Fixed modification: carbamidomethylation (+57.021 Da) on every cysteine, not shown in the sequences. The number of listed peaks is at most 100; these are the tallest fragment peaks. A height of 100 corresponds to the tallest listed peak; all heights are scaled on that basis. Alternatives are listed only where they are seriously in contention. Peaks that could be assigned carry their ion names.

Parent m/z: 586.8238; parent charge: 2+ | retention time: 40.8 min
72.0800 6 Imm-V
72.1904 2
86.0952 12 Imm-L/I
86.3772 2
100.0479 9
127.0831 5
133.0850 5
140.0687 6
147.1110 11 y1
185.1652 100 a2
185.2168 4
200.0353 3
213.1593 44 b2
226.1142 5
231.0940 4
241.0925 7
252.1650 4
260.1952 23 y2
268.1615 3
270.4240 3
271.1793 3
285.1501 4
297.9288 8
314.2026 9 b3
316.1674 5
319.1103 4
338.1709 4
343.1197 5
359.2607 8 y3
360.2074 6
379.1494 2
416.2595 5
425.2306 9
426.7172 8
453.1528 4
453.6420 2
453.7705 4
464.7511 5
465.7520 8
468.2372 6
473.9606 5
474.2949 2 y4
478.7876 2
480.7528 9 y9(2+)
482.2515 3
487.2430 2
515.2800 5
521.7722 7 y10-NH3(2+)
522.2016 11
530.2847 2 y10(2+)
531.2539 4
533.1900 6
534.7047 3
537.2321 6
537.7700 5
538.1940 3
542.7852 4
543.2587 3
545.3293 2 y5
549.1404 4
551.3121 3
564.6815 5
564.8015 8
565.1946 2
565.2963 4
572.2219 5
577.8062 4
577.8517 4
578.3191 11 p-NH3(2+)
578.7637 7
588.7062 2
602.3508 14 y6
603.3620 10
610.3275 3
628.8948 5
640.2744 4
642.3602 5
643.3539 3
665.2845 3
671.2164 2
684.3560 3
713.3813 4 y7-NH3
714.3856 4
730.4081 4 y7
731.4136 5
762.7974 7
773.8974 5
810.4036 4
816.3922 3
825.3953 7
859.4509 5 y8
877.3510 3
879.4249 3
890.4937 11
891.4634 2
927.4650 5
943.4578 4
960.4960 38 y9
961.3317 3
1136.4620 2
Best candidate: IVTEQGADVLK
Probability correct: 0.90
Also possible: none close
Modifications: none; Chemical formula: C51H89N13O18; Backbone bonds with an ion: 10 of 10; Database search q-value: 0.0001; From protein: Translation initiation factor 2 subunit beta (eif2B1, I3R5G5); Protein positions: 112-122; Taxon: Haloferax mediterranei; Stretches of unproven order: none

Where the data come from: Species: Haloferax mediterranei ATCC 33500. Conditions of this sample: strain: R-4 (ATCC 33500); material: membrane fraction (detergent micelles); genotype: wild type; treatment: anaerobic with 50 mM nitrate (denitrifying); time: 6 days anaerobic incubation; medium: 20% salt water with 0.5% yeast extract; extract: Triton X-100 solubilised membrane proteins; method: reversed-phase peptide LC, positive ESI QTOF, Auto MS/MS. Digestion: trypsin. Tandem mass spectra were obtained by CID.